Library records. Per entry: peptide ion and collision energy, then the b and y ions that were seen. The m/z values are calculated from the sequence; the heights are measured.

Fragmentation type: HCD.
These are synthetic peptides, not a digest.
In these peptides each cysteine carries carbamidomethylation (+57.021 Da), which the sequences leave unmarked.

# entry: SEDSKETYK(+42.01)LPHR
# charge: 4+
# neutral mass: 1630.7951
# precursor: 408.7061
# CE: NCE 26
175.119 Th / 0.060 y(1)
205.119 Th / 0.060 y(3)++
217.082 Th / 0.060 b(2)
312.178 Th / 0.030 y(2)
346.714 Th / 0.020 y(5)++
409.231 Th / 1.000 y(3)
428.245 Th / 0.030 y(6)++
434.238 Th / 0.030 y(10)+++
472.581 Th / 0.070 y(11)+++
478.769 Th / 0.020 y(7)++
522.315 Th / 0.080 y(4)
543.291 Th / 0.010 y(8)++
607.338 Th / 0.010 y(9)++
692.420 Th / 0.030 y(5)
$$$$

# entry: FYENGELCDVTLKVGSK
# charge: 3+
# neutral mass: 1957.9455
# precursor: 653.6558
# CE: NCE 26
147.113 Th / 0.053 y(1)
291.166 Th / 0.053 y(3)
311.139 Th / 0.246 b(2)
390.235 Th / 0.053 y(4)
440.182 Th / 0.053 b(3)
518.330 Th / 0.035 y(5)
553.797 Th / 0.053 y(10)++
610.339 Th / 0.088 y(11)++
631.414 Th / 0.035 y(6)
674.861 Th / 0.018 y(12)++
703.371 Th / 0.211 y(13)++
732.461 Th / 0.070 y(7)
760.393 Th / 0.368 y(14)++
824.914 Th / 1.000 y(15)++
831.530 Th / 0.035 y(8)
906.446 Th / 0.228 y(16)++
946.557 Th / 0.053 y(9)
1106.587 Th / 0.070 y(10)
1219.672 Th / 0.018 y(11)
$$$$

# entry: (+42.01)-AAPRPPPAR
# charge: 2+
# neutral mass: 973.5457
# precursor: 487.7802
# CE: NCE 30
175.119 Th / 0.810 y(1)
185.092 Th / 0.110 b(2)
219.627 Th / 0.050 b(4)++
246.156 Th / 0.030 y(2)
268.153 Th / 0.080 b(5)++
269.161 Th / 0.150 y(5)++
282.145 Th / 0.020 b(3)
316.679 Th / 0.080 b(6)++
343.209 Th / 0.030 y(3)
395.738 Th / 0.200 y(7)++
431.256 Th / 0.060 y(8)++
438.246 Th / 0.550 b(4)
440.262 Th / 0.070 y(4)
535.299 Th / 0.050 b(5)
537.314 Th / 1.000 y(5)
632.352 Th / 0.020 b(6)
729.404 Th / 0.010 b(7)
800.441 Th / 0.510 b(8)
$$$$

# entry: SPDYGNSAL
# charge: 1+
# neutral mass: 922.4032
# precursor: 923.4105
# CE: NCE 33
132.102 Th / 0.010 y(1)
185.092 Th / 0.200 b(2)
203.139 Th / 0.020 y(2)
290.171 Th / 0.020 y(3)
300.119 Th / 1.000 b(3)
463.182 Th / 0.210 b(4)
520.204 Th / 0.150 b(5)
624.299 Th / 0.040 y(6)
634.247 Th / 0.210 b(6)
721.279 Th / 0.130 b(7)
792.316 Th / 0.060 b(8)
836.378 Th / 0.060 y(8)
$$$$

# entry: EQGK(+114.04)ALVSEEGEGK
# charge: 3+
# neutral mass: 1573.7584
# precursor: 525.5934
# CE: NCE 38
147.113 Th / 0.090 y(1)
204.134 Th / 0.470 y(2)
258.108 Th / 0.050 b(2)
333.177 Th / 0.110 y(3)
371.198 Th / 0.150 b(6)++
390.198 Th / 0.460 y(4)
519.241 Th / 0.480 y(5)
557.268 Th / 0.010 b(4)
628.305 Th / 0.030 b(5)
648.284 Th / 0.220 y(6)
723.365 Th / 0.140 y(13)++
735.316 Th / 1.000 y(7)
741.389 Th / 0.050 b(6)
834.384 Th / 0.270 y(8)
947.468 Th / 0.060 y(9)
1018.505 Th / 0.060 y(10)
$$$$

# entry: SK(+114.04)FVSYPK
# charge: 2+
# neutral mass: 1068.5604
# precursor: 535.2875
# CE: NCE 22
147.113 Th / 0.040 y(1)
244.166 Th / 0.400 y(2)
330.177 Th / 0.390 b(2)
407.229 Th / 0.120 y(3)
477.246 Th / 0.140 b(3)
491.771 Th / 0.080 y(7)++
494.261 Th / 0.260 y(4)
576.314 Th / 0.160 b(4)
593.329 Th / 0.210 y(5)
663.346 Th / 0.090 b(5)
740.398 Th / 1.000 y(6)
826.409 Th / 0.300 b(6)
923.462 Th / 0.040 b(7)
$$$$

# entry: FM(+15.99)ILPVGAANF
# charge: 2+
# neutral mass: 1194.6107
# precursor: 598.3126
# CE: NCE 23
166.086 Th / 0.782 y(1)
280.129 Th / 0.793 y(2)
295.111 Th / 0.253 b(2)
351.166 Th / 0.253 y(3)
408.195 Th / 0.621 b(3)
422.203 Th / 0.057 y(4)
479.225 Th / 0.207 y(5)
521.279 Th / 0.954 b(4)
618.332 Th / 0.080 b(5)
675.346 Th / 0.965 y(7)
717.400 Th / 0.540 b(6)
774.422 Th / 0.575 b(7)
788.430 Th / 0.092 y(8)
845.459 Th / 0.908 b(8)
901.514 Th / 0.057 y(9)
916.496 Th / 1.000 b(9)
1030.539 Th / 0.437 b(10)
$$$$

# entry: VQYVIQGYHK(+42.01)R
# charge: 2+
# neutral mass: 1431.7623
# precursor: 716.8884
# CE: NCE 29
175.119 Th / 0.090 y(1)
228.134 Th / 1.000 b(2)
345.224 Th / 0.100 y(2)
391.198 Th / 0.750 b(3)
415.717 Th / 0.030 y(6)++
472.259 Th / 0.110 y(7)++
482.283 Th / 0.140 y(3)
490.266 Th / 0.230 b(4)
521.793 Th / 0.060 y(8)++
603.325 Th / 0.280 y(9)++
645.347 Th / 0.090 y(4)
667.354 Th / 0.080 y(10)++
702.368 Th / 0.580 y(5)
731.409 Th / 0.020 b(6)
830.427 Th / 0.660 y(6)
943.511 Th / 0.780 y(7)
1042.579 Th / 0.380 y(8)
1088.552 Th / 0.020 b(9)
1205.643 Th / 0.600 y(9)
1258.658 Th / 0.010 b(10)
$$$$

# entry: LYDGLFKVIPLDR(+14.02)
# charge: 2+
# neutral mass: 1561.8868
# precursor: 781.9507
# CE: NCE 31
189.135 Th / 0.440 y(1)
277.155 Th / 0.110 b(2)
304.162 Th / 0.020 y(2)
392.182 Th / 0.110 b(3)
427.777 Th / 0.090 y(7)++
449.203 Th / 0.300 b(4)
501.311 Th / 0.140 y(8)++
514.298 Th / 0.740 y(4)
557.853 Th / 0.030 y(9)++
562.287 Th / 0.140 b(5)
586.364 Th / 0.520 y(10)++
627.382 Th / 0.720 y(5)
643.877 Th / 0.420 y(11)++
709.356 Th / 0.120 b(6)
725.409 Th / 0.340 y(12)++
726.451 Th / 1.000 y(6)
837.451 Th / 0.070 b(7)
854.546 Th / 0.770 y(7)
936.519 Th / 0.310 b(8)
1001.614 Th / 0.930 y(8)
1049.603 Th / 0.210 b(9)
1114.698 Th / 0.080 y(9)
1171.720 Th / 0.110 y(10)
1286.747 Th / 0.220 y(11)
1374.767 Th / 0.030 b(12)
$$$$

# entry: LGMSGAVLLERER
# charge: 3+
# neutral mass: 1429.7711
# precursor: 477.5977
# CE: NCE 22
171.113 Th / 0.100 b(2)
302.153 Th / 0.020 b(3)
389.185 Th / 0.010 b(4)
457.775 Th / 0.010 y(7)++
493.293 Th / 0.020 y(8)++
521.804 Th / 0.180 y(9)++
565.320 Th / 0.480 y(10)++
630.840 Th / 0.440 y(11)++
659.351 Th / 1.000 y(12)++
$$$$

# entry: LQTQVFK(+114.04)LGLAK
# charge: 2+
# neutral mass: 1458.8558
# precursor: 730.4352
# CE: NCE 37
147.113 Th / 0.290 y(1)
218.150 Th / 0.400 y(2)
242.150 Th / 1.000 b(2)
331.234 Th / 0.140 y(3)
343.198 Th / 0.200 b(3)
388.255 Th / 0.670 y(4)
471.256 Th / 0.070 b(4)
501.340 Th / 0.710 y(5)
570.325 Th / 0.040 b(5)
743.477 Th / 0.430 y(6)
890.546 Th / 0.800 y(7)
959.531 Th / 0.020 b(7)
989.614 Th / 0.520 y(8)
1072.615 Th / 0.040 b(8)
1117.673 Th / 0.130 y(9)
1218.720 Th / 0.320 y(10)
$$$$

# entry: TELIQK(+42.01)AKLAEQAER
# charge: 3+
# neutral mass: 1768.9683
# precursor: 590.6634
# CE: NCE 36
175.119 Th / 0.180 y(1)
231.098 Th / 1.000 b(2)
304.162 Th / 0.030 y(2)
344.182 Th / 0.190 b(3)
375.199 Th / 0.080 y(3)
472.762 Th / 0.080 y(8)++
503.257 Th / 0.210 y(4)
508.280 Th / 0.040 y(9)++
593.333 Th / 0.320 y(10)++
632.300 Th / 0.260 y(5)
657.362 Th / 0.320 y(11)++
703.337 Th / 0.620 y(6)
713.904 Th / 0.370 y(12)++
770.446 Th / 0.360 y(13)++
816.421 Th / 0.650 y(7)
826.467 Th / 0.030 b(7)
834.968 Th / 0.050 y(14)++
944.516 Th / 0.480 y(8)
1015.553 Th / 0.610 y(9)
1185.659 Th / 0.300 y(10)
1313.717 Th / 0.110 y(11)
$$$$